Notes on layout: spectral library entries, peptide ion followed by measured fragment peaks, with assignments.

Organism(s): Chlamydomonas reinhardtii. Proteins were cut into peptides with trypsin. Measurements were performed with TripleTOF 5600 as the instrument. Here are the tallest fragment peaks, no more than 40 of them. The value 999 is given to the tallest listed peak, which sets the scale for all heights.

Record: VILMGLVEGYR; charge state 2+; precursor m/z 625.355
- 1037.5635(999) [y9]
- 924.4687(396) [y8]
- 832.4458(30)
- 793.4251(726) [y7]
- 741.4026(30)
- 736.3985(120) [y6]
- 623.3256(210) [y5]
- 617.0025(30)
- 524.2480(90) [y4]
- 514.3046(60) [b5]
- 415.2343(30) [internal ILMG]
- 401.2226(30) [internal MGLV]
- 395.2030(90) [y3]
- 378.1761(30) [y3-NH3]
- 358.1807(30)
- 338.1801(30) [y2]
- 326.2530(30)
- 326.2380(60) [b3]
- 302.1531(30) [internal LMG]
- 286.1250(30)
- 245.1325(30) [internal LM]
- 245.1148(30)
- 213.1558(330) [b2]
- 185.1586(456)
- 136.0707(30)
- 120.0786(30)
- 120.0732(30)
Est. probability: 99%